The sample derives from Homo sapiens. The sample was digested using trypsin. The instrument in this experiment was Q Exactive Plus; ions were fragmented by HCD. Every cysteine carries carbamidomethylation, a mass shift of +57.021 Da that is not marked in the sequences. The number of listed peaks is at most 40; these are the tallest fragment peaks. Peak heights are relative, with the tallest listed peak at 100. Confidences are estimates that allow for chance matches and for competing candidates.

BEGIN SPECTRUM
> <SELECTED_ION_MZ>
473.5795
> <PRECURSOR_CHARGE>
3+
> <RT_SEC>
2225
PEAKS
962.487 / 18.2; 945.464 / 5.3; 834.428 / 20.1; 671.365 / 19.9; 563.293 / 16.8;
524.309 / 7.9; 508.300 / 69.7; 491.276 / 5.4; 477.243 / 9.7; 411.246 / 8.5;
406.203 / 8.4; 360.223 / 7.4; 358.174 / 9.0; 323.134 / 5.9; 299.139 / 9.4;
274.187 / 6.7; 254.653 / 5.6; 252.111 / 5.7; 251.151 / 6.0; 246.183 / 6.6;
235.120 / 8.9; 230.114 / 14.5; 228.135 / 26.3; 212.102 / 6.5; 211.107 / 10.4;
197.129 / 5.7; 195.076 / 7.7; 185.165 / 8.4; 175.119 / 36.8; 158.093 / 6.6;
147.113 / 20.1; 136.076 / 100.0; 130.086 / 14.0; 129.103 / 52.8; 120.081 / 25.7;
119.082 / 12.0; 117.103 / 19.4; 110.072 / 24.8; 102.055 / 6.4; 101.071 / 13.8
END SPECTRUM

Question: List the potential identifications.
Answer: VQTQQYYPHVR (very high, 99%)

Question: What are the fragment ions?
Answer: [(101.071, "immonium Q"), (110.072, "immonium H"), (136.076, "immonium Y"), (158.093, "y1-NH3"), (175.119, "y1"), (211.107, "b2-NH3"), (212.102, "QT-H2O internal"), (228.135, "b2"), (230.114, "QT internal"), (235.120, "PH internal"), (254.653, "y4(2+)"), (274.187, "y2"), (358.174, "QTQ internal"), (411.246, "y3"), (491.276, "y4-NH3"), (508.300, "y4"), (671.365, "y5"), (834.428, "y6"), (945.464, "y7-NH3"), (962.487, "y7")]

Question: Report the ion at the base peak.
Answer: m/z 136.076 corresponds to immonium Y, i.e. the immonium ion of tyrosine.

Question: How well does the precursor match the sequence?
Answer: Referenced to the computed m/z of 473.5774, the error is +4.5 ppm.

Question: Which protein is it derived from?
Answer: Isoform 7 of Protein transport protein Sec31A (SEC31A, O94979-7), residues 559 to 569.